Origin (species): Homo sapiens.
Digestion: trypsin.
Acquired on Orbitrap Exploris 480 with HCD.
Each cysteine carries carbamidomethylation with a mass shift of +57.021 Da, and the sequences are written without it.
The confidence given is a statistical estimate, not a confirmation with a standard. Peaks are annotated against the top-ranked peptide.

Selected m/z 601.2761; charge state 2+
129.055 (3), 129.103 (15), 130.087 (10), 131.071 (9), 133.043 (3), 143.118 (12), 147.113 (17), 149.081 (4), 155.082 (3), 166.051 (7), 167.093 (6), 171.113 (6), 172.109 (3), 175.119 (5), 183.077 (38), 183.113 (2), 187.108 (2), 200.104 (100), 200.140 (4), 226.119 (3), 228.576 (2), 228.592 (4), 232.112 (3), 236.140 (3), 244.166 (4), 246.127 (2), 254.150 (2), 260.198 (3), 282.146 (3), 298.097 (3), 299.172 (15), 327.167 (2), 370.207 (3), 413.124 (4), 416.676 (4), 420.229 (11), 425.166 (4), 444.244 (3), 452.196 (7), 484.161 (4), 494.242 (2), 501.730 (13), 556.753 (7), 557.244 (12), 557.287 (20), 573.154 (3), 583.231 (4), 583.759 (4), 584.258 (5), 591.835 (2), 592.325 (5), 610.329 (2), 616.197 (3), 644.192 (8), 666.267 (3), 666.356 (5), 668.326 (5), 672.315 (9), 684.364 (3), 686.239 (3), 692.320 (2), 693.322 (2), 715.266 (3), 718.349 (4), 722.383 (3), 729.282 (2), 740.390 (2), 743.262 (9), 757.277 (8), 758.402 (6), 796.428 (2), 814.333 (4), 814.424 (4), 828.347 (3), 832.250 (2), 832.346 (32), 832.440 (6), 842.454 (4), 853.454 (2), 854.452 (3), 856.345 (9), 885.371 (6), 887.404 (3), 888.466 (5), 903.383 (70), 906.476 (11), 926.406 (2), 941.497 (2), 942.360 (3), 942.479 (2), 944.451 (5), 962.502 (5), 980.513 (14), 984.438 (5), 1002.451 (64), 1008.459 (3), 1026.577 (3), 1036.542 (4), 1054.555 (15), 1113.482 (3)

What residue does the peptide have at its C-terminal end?
Lysine, symbol K.

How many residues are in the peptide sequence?
A total of 10 residues.

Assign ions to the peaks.
147.11 -> y1 +K | 260.20 -> y2 +L | 420.23 -> y3 +C | 557.29 -> y4 +H | 672.32 -> y5 +D | 832.35 -> y6 +C | 416.68 -> y6²⁺ | 903.38 -> y7 +A | 452.20 -> y7²⁺ | 1002.45 -> y8 +V | 501.73 -> y8²⁺ | 200.10 -> b2 +AQ | 299.17 -> b3 +V | 370.21 -> b4 +A | 942.36 -> b8 | 129.10 -> y1-H2O | 130.09 -> y1-NH3 | 814.33 -> y6-H2O | 885.37 -> y7-H2O | 984.44 -> y8-H2O | 1113.48 -> y9-NH3 | 556.75 -> y9-H2O²⁺ | 557.24 -> y9-NH3²⁺ | 183.08 -> b2-NH3 | 282.15 -> b3-NH3 | 172.11 -> a2 | 143.12 -> int. VA-CO | 171.11 -> int. VA | 298.10 -> int. HC | 413.12 -> int. CDH | 484.16 -> int. ACDH | 573.15 -> int. CDHC | 133.04 -> imm. C(cam)

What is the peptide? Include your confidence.
AQVACDHCLK, probability 99%